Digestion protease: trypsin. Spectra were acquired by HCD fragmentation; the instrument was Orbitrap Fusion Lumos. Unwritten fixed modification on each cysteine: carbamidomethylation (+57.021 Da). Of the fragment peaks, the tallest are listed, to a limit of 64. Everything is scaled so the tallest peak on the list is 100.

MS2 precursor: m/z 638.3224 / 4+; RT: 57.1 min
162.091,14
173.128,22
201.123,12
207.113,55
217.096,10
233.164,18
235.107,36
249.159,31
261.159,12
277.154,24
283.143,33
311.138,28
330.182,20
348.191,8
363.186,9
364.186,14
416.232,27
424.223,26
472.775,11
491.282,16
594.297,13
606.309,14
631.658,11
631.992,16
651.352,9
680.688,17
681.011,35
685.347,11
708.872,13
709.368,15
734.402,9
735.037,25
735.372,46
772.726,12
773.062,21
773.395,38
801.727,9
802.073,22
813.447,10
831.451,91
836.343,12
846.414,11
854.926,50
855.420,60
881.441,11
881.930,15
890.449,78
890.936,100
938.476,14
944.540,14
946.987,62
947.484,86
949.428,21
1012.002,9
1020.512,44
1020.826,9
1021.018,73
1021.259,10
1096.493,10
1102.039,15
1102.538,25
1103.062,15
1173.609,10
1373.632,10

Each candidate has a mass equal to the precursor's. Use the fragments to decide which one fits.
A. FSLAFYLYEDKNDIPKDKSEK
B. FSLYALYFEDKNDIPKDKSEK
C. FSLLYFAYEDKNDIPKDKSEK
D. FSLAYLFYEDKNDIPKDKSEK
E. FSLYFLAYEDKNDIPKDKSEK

Choose E, FSLYFLAYEDKNDIPKDKSEK. The b and y ion matches total 20 for A, 21 for B, 21 for C, 20 for D and 25 for E.

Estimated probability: 99%
Annotation: {"int SL-CO": 173.128, "int SL": 201.123, "a2": 207.113, "b2-H2O": 217.096, "int FL-CO": 233.164, "b2": 235.107, "int LY-CO": 249.159, "int FL": 261.159, "int LY": 277.154, "int YF-CO": 283.143, "int YF": 311.138, "b3-H2O": 330.182, "b3": 348.191, "y3": 363.186, "int SLY": 364.186, "y7^2+": 416.232, "int LYF": 424.223, "y8^2+": 472.775, "y4": 491.282, "y5": 606.309, "y16^3+": 631.658, "y16^3+ 13C": 631.992, "y11^2+": 651.352, "y17^3+": 680.688, "int PKDKSE": 685.347, "y12^2+": 708.872, "y12^2+ 13C": 709.368, "y6": 734.402, "y18^3+": 735.037, "y18^3+ 13C": 735.372, "y19^3+": 772.726, "y19^3+ 13C": 773.062, "y13^2+": 773.395, "y20^3+": 801.727, "b20^3+": 802.073, "y7-H2O": 813.447, "y7": 831.451, "y14-NH3^2+": 846.414, "y14^2+": 854.926, "y14^2+ 13C": 855.420, "y15-H2O^2+": 881.441, "y15-NH3^2+": 881.930, "y15^2+": 890.449, "y16-NH3^2+": 938.476, "y8": 944.540, "y16^2+": 946.987, "y16^2+ 13C": 947.484, "y17-NH3^2+": 1012.002, "y17^2+": 1020.512, "y17^2+ 13C": 1021.018, "y18^2+": 1102.039, "y18^2+ 13C": 1102.538, "y10": 1173.609}